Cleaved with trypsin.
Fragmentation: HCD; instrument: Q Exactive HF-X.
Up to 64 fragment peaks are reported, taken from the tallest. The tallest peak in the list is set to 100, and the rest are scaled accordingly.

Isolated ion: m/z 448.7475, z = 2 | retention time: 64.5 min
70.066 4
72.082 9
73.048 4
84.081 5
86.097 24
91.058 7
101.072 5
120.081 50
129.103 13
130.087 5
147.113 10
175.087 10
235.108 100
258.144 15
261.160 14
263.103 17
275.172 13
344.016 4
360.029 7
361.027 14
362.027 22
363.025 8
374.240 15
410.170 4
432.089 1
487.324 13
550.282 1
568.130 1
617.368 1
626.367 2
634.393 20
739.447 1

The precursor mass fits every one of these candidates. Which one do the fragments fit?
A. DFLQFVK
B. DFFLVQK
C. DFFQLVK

Answer: B

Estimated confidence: almost certain, 99%
Peak assignments:
ion	m/z
a2	235.108
immonium F	120.081
immonium L/I	86.097
y5	634.393
b2	263.103
y3	374.240
y2-NH3	258.144
int. FL	261.160
y1-H2O	129.103
y2	275.172
y4	487.324
y1	147.113
immonium V	72.082
immonium K-NH3	84.081
immonium Q	101.072
y1-NH3	130.087
b3	410.170
y5-NH3	617.368